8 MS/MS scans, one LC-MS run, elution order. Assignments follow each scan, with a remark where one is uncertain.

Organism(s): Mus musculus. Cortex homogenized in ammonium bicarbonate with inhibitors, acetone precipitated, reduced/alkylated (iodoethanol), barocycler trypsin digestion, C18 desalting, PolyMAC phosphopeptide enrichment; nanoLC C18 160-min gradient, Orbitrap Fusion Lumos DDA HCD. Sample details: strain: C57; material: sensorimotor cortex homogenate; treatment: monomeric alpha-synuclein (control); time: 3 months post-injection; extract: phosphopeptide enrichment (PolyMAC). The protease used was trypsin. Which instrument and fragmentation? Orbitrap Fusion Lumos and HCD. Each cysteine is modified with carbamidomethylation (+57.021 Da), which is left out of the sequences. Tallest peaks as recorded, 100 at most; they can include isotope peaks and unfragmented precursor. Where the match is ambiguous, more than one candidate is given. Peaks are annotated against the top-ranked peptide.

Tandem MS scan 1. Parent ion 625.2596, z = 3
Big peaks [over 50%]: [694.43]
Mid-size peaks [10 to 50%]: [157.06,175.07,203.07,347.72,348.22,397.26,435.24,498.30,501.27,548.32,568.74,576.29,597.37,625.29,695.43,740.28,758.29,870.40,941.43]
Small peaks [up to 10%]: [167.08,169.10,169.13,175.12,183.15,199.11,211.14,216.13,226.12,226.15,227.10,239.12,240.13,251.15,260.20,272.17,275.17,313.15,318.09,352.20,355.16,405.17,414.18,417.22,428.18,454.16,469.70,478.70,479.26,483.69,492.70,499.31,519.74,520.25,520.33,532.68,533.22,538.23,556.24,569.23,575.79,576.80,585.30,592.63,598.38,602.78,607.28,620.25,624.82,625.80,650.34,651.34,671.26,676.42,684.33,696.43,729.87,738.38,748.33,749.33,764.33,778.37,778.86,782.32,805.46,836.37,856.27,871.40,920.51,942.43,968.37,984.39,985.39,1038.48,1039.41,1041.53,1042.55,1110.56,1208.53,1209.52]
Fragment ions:
m/z 260.20: y2 +LK
m/z 397.26: y3 +H
m/z 498.30: y4 +T
m/z 597.37: y5 +V
m/z 694.43: y6 +P
m/z 347.72: y6++
m/z 920.51: y8 +PE
m/z 836.37: y14++
m/z 203.07: b2 +SD
m/z 318.09: b3 +D
m/z 533.22: b5 +SK
m/z 620.25: b6 +S
m/z 676.42: y6-H2O
m/z 805.46: y7-H2O
m/z 856.27: b8-H3PO4
m/z 175.07: a2
m/z 352.20: int. THL
m/z 435.24: int. PVTH
m/z 548.32: int. PVTHL
m/z 348.22: y6++ 13C
m/z 499.31: y4 13C
m/z 598.38: y5 13C
m/z 695.43: y6 13C
m/z 696.43: y6 13C2
Peptide candidates: {"SDDSKSS[+79.9663]S[+79.9663]PEPVTHLK": "55%", "SDDSKS[+79.9663]SS[+79.9663]PEPVTHLK": "20%", "SDDS[+79.9663]KSSS[+79.9663]PEPVTHLK": "10%", "SDDSKS[+79.9663]S[+79.9663]SPEPVTHLK": "5%"}
The fragments leave the site open.

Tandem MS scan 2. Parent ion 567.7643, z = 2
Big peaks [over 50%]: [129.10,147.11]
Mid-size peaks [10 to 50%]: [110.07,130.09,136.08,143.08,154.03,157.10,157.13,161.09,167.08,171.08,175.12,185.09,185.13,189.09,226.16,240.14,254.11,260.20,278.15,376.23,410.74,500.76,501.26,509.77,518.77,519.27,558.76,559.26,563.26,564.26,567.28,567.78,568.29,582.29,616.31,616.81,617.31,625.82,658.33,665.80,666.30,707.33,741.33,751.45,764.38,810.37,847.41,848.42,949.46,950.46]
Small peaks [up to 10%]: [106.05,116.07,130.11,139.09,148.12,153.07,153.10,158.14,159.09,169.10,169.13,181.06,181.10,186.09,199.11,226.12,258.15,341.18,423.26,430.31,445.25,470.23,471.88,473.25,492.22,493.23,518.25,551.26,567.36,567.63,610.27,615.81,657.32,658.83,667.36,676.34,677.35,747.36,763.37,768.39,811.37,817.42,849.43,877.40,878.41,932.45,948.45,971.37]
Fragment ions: no assignments
Peptide candidates: unassigned

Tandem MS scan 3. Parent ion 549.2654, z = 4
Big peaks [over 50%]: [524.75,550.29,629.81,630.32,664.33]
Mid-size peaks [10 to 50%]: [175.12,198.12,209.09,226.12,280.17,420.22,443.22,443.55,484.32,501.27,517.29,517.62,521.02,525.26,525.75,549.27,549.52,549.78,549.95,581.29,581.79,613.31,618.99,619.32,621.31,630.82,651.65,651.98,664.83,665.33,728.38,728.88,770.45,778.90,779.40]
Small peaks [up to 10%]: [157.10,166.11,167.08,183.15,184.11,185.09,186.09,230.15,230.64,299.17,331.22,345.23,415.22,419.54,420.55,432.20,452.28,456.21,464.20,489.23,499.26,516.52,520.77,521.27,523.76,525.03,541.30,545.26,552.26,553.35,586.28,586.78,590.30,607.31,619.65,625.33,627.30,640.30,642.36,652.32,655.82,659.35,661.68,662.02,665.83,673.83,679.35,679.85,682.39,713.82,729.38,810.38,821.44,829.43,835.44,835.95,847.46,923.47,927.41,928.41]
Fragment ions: no assignments
Peptide candidates: unknown

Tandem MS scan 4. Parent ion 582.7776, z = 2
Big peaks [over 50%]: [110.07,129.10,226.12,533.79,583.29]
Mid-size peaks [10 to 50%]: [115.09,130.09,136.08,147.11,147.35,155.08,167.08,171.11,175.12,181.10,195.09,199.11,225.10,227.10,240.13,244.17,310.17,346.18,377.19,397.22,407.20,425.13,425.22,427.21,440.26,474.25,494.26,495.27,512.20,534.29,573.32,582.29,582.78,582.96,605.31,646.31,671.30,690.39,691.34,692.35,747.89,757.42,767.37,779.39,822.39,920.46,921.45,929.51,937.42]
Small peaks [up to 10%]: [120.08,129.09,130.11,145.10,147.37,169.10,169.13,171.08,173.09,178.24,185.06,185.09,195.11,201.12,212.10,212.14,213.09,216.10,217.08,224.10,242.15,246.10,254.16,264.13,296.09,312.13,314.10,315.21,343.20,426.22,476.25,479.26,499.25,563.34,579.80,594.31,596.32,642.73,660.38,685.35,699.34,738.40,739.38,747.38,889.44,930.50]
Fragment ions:
m/z 147.11: y1 +K
m/z 310.17: y2 +Y
m/z 397.22: y3 +S
m/z 494.26: y4 +P
m/z 690.39: y6 +PV
m/z 195.09: b2 +HG
m/z 671.30: b6
m/z 129.10: y1-H2O
m/z 130.09: y1-NH3
m/z 476.25: y4-H2O
m/z 929.51: y9-H3PO4
m/z 377.19: b4-H3PO4
m/z 474.25: b5-H3PO4
m/z 573.32: b6-H3PO4
m/z 920.46: b9-H3PO4
m/z 533.79: precursor-H3PO4++
m/z 110.07: imm H
m/z 136.08: imm Y
m/z 130.11: y1-H2O 13C
m/z 495.27: y4 13C
m/z 534.29: precursor-H3PO4++ 13C
Peptide candidates: {"HGS[+79.9663]LPVPSYK": "99%"}

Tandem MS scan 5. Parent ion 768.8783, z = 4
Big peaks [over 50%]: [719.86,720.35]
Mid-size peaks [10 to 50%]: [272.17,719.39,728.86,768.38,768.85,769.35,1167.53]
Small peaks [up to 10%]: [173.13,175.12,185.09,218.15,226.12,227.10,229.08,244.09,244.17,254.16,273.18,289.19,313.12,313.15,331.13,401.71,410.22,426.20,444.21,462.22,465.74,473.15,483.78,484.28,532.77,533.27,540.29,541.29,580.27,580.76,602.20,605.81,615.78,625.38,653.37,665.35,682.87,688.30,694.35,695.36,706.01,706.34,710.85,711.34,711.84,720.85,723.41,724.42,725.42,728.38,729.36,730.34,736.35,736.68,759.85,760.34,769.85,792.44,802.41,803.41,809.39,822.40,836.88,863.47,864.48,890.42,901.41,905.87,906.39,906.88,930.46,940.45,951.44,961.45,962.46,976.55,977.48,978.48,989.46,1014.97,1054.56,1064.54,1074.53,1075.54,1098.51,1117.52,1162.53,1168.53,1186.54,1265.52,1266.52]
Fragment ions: no assignments
Peptide candidates: no peptide assigned

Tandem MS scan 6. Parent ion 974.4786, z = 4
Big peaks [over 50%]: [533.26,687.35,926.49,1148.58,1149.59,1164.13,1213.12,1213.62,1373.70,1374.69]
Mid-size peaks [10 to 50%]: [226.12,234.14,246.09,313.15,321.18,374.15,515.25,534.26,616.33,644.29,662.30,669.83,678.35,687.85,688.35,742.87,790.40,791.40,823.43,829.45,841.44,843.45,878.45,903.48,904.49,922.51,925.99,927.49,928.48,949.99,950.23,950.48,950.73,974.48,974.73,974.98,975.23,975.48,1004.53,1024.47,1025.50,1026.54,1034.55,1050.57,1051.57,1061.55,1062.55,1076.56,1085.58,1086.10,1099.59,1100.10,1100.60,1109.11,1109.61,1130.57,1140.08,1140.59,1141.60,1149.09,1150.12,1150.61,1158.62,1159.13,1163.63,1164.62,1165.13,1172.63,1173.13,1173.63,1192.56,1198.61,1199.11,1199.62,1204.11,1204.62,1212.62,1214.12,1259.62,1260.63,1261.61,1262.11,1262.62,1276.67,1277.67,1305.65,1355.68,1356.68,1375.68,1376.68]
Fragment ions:
m/z 234.14: y2 +SK
m/z 321.18: y3 +S
m/z 533.26: y5 +PD
m/z 662.30: y6 +E
m/z 790.40: y7 +K
m/z 903.48: y8 +L
m/z 1004.53: y9 +T
m/z 1061.55: y10 +G
m/z 1148.58: y11 +S
m/z 1373.70: y13 +PQ
m/z 687.35: y13++
m/z 1099.59: y20++
m/z 246.09: b2 +MN
m/z 374.15: b3 +Q
m/z 1024.47: b8
m/z 1192.56: b10 +PA
m/z 1305.65: b11 +L
m/z 1261.61: b21++
m/z 515.25: y5-H2O
m/z 644.29: y6-H2O
m/z 1130.57: y11-H2O
m/z 1259.62: y12-NH3
m/z 1355.68: y13-H2O
m/z 1356.68: y13-NH3
m/z 678.35: y13-H2O++
m/z 742.87: y14-NH3++
m/z 926.49: b8-H3PO4
m/z 878.45: b15-H3PO4++
m/z 1212.62: b21-H3PO4++
m/z 949.99: precursor-H3PO4++++
m/z 974.48: precursor++++
m/z 226.12: int. PQ
m/z 313.15: int. PQS
m/z 534.26: y5 13C
m/z 687.85: y13++ 13C
m/z 688.35: y13++ 13C2
m/z 791.40: y7 13C
m/z 904.49: y8 13C
m/z 927.49: b8-H3PO4 13C
m/z 950.23: precursor-H3PO4++++ 13C
m/z 950.48: precursor-H3PO4++++ 13C2
m/z 950.73: precursor-H3PO4++++ 13C3
m/z 974.73: precursor++++ 13C
m/z 974.98: precursor++++ 13C2
m/z 975.23: precursor++++ 13C3
m/z 1062.55: y10 13C
m/z 1100.10: y20++ 13C
m/z 1100.60: y20++ 13C2
m/z 1149.59: y11 13C
m/z 1213.12: b21-H3PO4++ 13C
m/z 1213.62: b21-H3PO4++ 13C2
m/z 1214.12: b21-H3PO4++ 13C3
m/z 1260.63: y12-NH3 13C
m/z 1262.11: b21++ 13C
m/z 1262.62: b21++ 13C2
Peptide candidates: {"MNQLLS[+79.9663]RTPALS[+79.9663]PQRPLTTQQPQSGTLKEPDSSK": "65%", "MNQLLS[+79.9663]RTPALSPQRPLT[+79.9663]TQQPQSGTLKEPDSSK": "15%", "MNQLLS[+79.9663]RTPALSPQRPLTT[+79.9663]QQPQSGTLKEPDSSK": "10%"}
The fragments leave the site open.

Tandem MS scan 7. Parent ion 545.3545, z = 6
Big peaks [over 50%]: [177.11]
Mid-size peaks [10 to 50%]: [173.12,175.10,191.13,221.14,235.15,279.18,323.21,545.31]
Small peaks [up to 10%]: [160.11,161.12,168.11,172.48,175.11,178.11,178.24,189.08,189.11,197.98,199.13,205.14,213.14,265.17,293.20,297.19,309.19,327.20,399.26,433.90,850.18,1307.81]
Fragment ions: no assignments
Peptide candidates: none found

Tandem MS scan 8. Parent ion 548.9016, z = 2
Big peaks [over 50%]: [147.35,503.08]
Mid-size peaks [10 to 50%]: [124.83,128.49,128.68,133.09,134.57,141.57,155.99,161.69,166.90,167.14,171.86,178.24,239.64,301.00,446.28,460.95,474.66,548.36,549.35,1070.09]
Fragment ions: no assignments
Peptide candidates: no confident match